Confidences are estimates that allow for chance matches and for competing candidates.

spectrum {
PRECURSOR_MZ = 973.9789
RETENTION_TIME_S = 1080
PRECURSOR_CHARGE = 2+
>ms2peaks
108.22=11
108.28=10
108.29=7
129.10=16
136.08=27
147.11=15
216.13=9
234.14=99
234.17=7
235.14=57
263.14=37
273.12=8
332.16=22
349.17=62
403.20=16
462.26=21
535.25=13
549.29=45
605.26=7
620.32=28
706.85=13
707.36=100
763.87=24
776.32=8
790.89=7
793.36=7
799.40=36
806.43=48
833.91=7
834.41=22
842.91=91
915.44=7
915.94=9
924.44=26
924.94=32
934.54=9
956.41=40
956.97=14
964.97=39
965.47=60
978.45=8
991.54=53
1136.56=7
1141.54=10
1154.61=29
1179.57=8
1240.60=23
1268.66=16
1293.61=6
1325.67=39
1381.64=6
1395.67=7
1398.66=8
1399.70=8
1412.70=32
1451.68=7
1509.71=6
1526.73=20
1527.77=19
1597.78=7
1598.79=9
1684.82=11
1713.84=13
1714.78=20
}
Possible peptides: {"VYSANSGNYGKVSASIDSK": "firm, 99%"}
Modified residues: none
Calculated mass: 1945.9381 Da
Error: +2.6 ppm
Share of listed intensity explained: 90%
Bond coverage: 18 of 18
From protein: TPR domain protein (Celly_0800, F0RCF5)
Location: 223-241
Protein's organism: Cellulophaga lytica
Neutral mass: 1945.943 Da
Identified fragments: {"y1": 147.11, "y2": 234.14, "y3": 349.17, "y4": 462.26, "y5": 549.29, "y6": 620.32, "y7": 707.36, "y8": 806.43, "y9": 934.54, "y10": 991.54, "y11": 1154.61, "y12": 1268.66, "y13": 1325.67, "y14": 1412.70, "y14^2": 706.85, "y15": 1526.73, "y15^2": 763.87, "y16": 1597.78, "y16^2": 799.40, "y17": 1684.82, "y17^2": 842.91, "y18^2": 924.44, "b2": 263.14, "b5": 535.25, "b8": 793.36, "b9": 956.41, "b11": 1141.54, "b12": 1240.60, "b14": 1398.66, "b16": 1598.79, "y1-18": 129.10, "y2-18": 216.13, "y14-17": 1395.67, "y15-17": 1509.71, "y17-18^2": 833.91, "y17-17^2": 834.41, "y18-18^2": 915.44, "y18-17^2": 915.94, "b3-18": 332.16, "b4-18": 403.20, "b6-17": 605.26, "b8-17": 776.32, "b14-17": 1381.64, "b16-18^2": 790.89, "a2": 235.14, "precursor-18^2": 964.97, "precursor-17^2": 965.47, "int SAN": 273.12, "immonium Y": 136.08, "y18^2 isotope": 924.94}

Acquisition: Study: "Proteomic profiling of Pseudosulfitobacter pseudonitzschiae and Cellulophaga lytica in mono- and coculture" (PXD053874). Organisms in this study: Cellulophaga lytica and Pseudosulfitobacter pseudonitzschiae. Peptides were produced with trypsin as the protease. The instrument was Orbitrap Exploris 480, and the fragmentation method was HCD.